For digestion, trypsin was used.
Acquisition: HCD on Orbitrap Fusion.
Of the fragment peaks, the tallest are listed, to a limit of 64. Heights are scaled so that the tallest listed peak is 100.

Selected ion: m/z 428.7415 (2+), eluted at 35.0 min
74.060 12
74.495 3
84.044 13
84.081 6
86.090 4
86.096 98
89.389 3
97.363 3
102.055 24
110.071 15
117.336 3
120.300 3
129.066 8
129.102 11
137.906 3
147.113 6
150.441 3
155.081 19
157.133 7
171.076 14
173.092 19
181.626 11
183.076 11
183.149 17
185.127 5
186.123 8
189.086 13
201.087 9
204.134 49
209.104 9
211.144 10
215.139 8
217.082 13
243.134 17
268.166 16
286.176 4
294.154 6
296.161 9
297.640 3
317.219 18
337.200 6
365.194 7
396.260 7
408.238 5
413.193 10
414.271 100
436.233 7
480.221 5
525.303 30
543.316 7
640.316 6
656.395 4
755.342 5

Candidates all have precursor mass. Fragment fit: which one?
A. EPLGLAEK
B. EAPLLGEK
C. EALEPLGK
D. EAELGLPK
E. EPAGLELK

Option C.

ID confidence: 0.99
Peaks accounted for: imm E-H2O (84.044), imm K-NH3 (84.081), imm L/I (86.096), a1 (102.055), y1-H2O (129.102), y1 (147.113), int. AL-CO (157.133), a2 (173.092), b2-H2O (183.076), int. PL-CO (183.149), int. AL (185.127), y2-H2O (186.123), b2 (201.087), y2 (204.134), int. PL (211.144), int. LE-CO (215.139), int. LE (243.134), int. PLG (268.166), a3 (286.176), b3-H2O (296.161), y3 (317.219), y4-H2O (396.260), y4 (414.271), y5-H2O (525.303), y5 (543.316), y6 (656.395)